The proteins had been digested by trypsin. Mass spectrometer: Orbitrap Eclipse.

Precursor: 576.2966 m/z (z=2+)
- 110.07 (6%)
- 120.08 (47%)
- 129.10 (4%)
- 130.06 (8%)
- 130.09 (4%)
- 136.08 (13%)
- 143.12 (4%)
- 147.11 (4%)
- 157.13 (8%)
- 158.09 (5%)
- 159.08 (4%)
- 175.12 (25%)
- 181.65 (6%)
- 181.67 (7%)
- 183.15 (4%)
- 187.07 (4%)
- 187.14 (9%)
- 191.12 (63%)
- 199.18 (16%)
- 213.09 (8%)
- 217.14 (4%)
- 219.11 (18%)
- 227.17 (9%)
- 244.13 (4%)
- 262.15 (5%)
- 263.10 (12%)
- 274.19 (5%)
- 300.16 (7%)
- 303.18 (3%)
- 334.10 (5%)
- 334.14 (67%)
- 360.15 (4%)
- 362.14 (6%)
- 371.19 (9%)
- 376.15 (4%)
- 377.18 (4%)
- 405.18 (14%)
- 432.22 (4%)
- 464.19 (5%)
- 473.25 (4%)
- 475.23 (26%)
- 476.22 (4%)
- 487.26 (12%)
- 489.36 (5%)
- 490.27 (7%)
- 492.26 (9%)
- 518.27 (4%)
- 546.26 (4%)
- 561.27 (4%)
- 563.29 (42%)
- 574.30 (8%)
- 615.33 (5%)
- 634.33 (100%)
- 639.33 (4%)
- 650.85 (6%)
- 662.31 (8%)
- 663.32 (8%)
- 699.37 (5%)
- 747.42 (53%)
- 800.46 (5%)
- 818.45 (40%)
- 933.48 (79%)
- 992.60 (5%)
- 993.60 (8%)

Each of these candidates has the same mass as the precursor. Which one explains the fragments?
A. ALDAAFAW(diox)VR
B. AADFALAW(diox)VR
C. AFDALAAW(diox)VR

Option C: AFDALAAW(diox)VR.

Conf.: probable
Fragment assignments:
* 634.33 = y(5)
* 933.48 = y(8)
* 334.14 = b(3)
* 191.12 = a(2)
* 747.42 = y(6)
* 120.08 = imm F
* 563.29 = y(4)
* 818.45 = y(7)
* 475.23 = y(3)-NH3
* 175.12 = y(1)
* 219.11 = b(2)
* 405.18 = b(4)
* 263.10 = FD internal
* 371.19 = DALA internal
* 492.26 = y(3)
* 490.27 = a(5)
* 300.16 = DAL internal
* 274.19 = y(2)
* 158.09 = y(1)-NH3
* 187.07 = DA internal
* 377.18 = a(4)
* 159.08 = DA-CO internal
* 518.27 = b(5)
* 546.26 = y(4)-NH3